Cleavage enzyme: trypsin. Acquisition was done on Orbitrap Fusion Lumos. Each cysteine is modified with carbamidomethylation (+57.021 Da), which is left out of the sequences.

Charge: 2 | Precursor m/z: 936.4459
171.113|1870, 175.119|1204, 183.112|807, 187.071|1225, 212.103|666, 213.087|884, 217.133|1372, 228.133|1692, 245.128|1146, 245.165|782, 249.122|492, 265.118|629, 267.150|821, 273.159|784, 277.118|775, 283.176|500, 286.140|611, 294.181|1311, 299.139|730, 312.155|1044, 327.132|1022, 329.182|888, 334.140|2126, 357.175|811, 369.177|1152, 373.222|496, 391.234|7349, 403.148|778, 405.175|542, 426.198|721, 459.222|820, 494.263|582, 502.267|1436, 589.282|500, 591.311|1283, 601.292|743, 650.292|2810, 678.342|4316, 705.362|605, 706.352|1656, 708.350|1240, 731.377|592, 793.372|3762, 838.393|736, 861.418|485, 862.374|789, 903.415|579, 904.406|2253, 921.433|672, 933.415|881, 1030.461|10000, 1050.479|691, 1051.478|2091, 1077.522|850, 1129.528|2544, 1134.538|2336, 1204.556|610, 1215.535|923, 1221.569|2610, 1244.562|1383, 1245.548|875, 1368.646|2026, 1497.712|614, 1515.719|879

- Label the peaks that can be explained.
  294.181 -> y2 +FK | 391.234 -> y3 +P | 591.311 -> y5 +AE | 678.342 -> y6 +S | 793.372 -> y7 +N(deam) | 921.433 -> y8 +Q | 1077.522 -> y10 +GV | 1134.538 -> y11 +G | 1221.569 -> y12 +S | 1368.646 -> y13 +F | 1515.719 -> y14 +F | 171.113 -> b2 +AV | 228.133 -> b3 +G | 357.175 -> b4 +E | 373.222 -> y3-H2O | 502.267 -> y4-H2O | 903.415 -> y8-H2O | 904.406 -> y8-NH3 | 1204.556 -> y12-NH3 | 1497.712 -> y14-H2O | 329.182 -> a4 | 187.071 -> internal GE | 217.133 -> internal PF-CO | 245.128 -> internal PF | 249.122 -> internal EF-CO | 277.118 -> internal EF | 286.140 -> internal VGE | 334.140 -> internal GEF | 403.148 -> internal N(deam)SAE

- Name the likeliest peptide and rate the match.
  AVGEFFSGGVQN(deam)SAEPFK
ID confidence: 99%

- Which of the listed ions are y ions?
  y2, y3, y5, y6, y7, y8, y10, y11, y12, y13 and y14.

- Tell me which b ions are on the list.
  b2, b3 and b4.

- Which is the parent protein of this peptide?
  Transferrin-like domain-containing protein (g.39936, A0A1B6FGR9, Cuerna arida), residues 146 to 163 (other genes whose proteins hold it: 1).

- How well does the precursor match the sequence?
  The deviation from the calculated m/z of 936.4441 is +1.9 ppm.